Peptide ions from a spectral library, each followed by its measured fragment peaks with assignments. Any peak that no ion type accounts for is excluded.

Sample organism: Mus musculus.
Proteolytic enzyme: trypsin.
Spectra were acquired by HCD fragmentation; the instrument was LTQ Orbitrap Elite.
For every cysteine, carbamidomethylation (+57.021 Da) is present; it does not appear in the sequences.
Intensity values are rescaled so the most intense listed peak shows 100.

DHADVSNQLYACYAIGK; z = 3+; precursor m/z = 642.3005
[204.134,18] (y2)
[300.192,17] (y3-NH3)
[304.126,9] (b6-H2O(2+))
[317.219,11] (y3)
[361.148,9] (b7-H2O(2+))
[370.154,14] (b7(2+))
[395.138,12] (int YAC)
[425.672,16] (b8-NH3(2+))
[434.183,47] (b8(2+))
[473.228,13] (y8(2+))
[490.727,9] (b9(2+))
[538.224,28] (b5)
[551.317,10] (y5)
[607.243,9] (b6-H2O)
[625.262,23] (b6)
[711.349,36] (y6)
[739.299,17] (b7)
[782.387,70] (y7)
[867.360,75] (b8)
[945.450,100] (y8)
[980.445,33] (b9)
[1058.529,15] (y9)
Probability: 99%